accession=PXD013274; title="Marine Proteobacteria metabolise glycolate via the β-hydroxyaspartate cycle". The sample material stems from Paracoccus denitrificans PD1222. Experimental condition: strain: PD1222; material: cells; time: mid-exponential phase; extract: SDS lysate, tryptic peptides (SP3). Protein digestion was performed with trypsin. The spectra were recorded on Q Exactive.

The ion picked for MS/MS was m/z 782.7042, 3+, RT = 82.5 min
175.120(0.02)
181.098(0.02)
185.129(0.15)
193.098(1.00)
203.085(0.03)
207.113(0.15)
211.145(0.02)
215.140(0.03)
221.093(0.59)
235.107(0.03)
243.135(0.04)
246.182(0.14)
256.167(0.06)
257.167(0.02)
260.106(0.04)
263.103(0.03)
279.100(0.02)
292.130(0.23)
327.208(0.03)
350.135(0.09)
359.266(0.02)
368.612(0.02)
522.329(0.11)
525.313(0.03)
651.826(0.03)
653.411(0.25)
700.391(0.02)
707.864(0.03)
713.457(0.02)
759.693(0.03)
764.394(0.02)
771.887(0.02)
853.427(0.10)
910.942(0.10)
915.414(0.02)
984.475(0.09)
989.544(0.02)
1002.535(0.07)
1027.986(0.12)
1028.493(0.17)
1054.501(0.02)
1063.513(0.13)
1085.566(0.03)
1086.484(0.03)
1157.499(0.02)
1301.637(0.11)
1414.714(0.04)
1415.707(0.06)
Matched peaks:
246.182 → y2 +VK
359.266 → y3 +L
522.329 → y4 +Y
1085.566 → y8
1301.637 → y10 +SE
1414.714 → y11 +I
707.864 → y11++
853.427 → y13++ +YQ
910.942 → y14++ +D
984.475 → y15++ +F
1027.986 → y16++ +S
1063.513 → y17++ +A
221.093 → b2 +GY
292.130 → b3 +A
1054.501 → y17-H2O++
203.085 → b2-H2O
193.098 → a2
207.113 → int(YA-CO)
235.107 → int(YA)
263.103 → int(FD)
279.100 → int(DY)
350.135 → int(SFD)
1028.493 → y16++ M+1
1415.707 → y11 M+1
Peptide call: GYASFDYQISEYREDYLVK
Confidence: near certain
Also possible: n/a
Mods: none
Elemental formula: C108H152N24O35
Calculated mass: 2345.0852 Da
Bonds covered: 11 of 18
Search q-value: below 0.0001
From protein: Elongation factor 4 (lepA, A1BAD7)
Location: 482-500
Organism: Paracoccus denitrificans
Precursor neutral mass: 2345.091 Da